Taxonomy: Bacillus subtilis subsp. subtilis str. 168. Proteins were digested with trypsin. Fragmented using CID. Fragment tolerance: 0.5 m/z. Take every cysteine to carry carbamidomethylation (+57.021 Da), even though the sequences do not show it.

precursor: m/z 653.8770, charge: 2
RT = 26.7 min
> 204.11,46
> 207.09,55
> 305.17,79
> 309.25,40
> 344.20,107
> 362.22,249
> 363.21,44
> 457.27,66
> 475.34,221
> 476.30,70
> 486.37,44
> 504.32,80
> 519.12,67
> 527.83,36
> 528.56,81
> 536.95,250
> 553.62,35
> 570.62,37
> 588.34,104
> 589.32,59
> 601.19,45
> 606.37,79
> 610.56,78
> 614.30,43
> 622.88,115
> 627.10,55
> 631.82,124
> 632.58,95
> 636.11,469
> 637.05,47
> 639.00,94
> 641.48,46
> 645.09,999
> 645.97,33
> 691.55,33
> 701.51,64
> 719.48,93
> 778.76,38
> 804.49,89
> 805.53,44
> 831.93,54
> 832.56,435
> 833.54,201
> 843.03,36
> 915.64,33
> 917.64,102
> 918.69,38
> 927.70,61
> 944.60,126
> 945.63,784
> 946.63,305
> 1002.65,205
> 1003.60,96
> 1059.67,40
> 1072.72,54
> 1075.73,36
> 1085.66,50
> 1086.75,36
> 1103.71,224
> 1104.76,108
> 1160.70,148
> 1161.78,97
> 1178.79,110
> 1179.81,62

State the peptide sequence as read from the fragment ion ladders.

The precursor appears at m/z 653.8770 with charge 2+; its neutral mass is 1305.739 Da.

Stepping through the y ions from the C-terminus, beginning from water plus a proton (19.018):
y2 204.11: +185.09 = a gap consistent with A + N, or G + K/Q
y3 305.17: +101.06 = T
y4 362.22: +57.05 = G
y5 475.34: +113.12 = L/I
y(n) 944.60: +469.26 = a gap (residues unknown)
y(n) 1072.72: +128.12 = K/Q
Subtract the last y ion from the whole peptide (MH+): 234.03 = a gap consistent with A + Y, or F + S, or H + P, or M(+15.99) + S

b series, N-terminal residue first, counted from a proton (1.007):
b(n) 363.21: +362.20 = a gap (residues unknown)
b(n) 606.37: +243.16 = a gap consistent with D + K/Q, or E + N, or G + W, or R + S
b(n) 719.48: +113.11 = L/I
b(n) 832.56: +113.08 = L/I
b(n) 945.63: +113.07 = L/I
b(n) 1002.65: +57.02 = G
b(n) 1103.71: +101.06 = T
b(n) 1160.70: +56.99 = G
Interval from the last b ion to the full peptide (MH+ less H2O): 128.04 = K/Q

Combined: [gap 234.03](K/Q)[gap 243.16]LLLGTG(K/Q). These steps give only the mass of each gap. L stands for leucine or isoleucine, which have the same mass.

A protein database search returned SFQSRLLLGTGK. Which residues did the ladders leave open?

SF accounts for the 234.03 gap (calc. 234.100).
SR accounts for the 243.16 gap (calc. 243.133).
The peptide's calculated mass is 1305.740 Da.

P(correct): 99%
Peak identities:
204.11 y2
207.09 a2
305.17 y3
344.20 y4-18
362.22 y4
363.21 b3
457.27 y5-18
475.34 y5
476.30 y5 13C
536.95 y10^2
588.34 b5-18 or y6
606.37 b5
610.56 y11^2
645.09 parent-18^2
719.48 b6
804.49 a7
832.56 b7
833.54 b7 13C
917.64 a8
944.60 y9
945.63 b8
946.63 b8 13C
1002.65 b9
1003.60 b9 13C
1072.72 y10
1075.73 a10
1085.66 b10-18
1103.71 b10
1104.76 b10 13C
1160.70 b11
1161.78 b11 13C